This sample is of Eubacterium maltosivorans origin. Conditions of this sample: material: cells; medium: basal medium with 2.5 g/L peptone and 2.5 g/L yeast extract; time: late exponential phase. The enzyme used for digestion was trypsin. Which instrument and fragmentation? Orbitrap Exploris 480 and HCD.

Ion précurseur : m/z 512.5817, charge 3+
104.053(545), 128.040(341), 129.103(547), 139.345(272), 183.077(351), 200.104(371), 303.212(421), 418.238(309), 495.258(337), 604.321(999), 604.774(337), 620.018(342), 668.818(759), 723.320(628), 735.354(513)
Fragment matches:
immonium M	104.05
y1-H2O	129.10
b2-NH3	183.08
b2	200.10
y2	303.21
y3	418.24
y4	604.32
y10^2+	604.77
y11^2+	668.82
y5	735.35
Sequence: AQKDGAETMWDRK 99%
PTMs: none
Molecular formula: C64H102N20O22S
Theoretical neutral mass: 1534.7198 Da
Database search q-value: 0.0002
Source protein: Carbon monoxide dehydrogenase (cooS, A0A4P9CC47)
Protein positions: 19-31
Protein's organism: Eubacterium maltosivorans
Observed mass: 1534.723 Da
Order not fixed by the main ion series: A1-Q2, D4-T8, R12-K13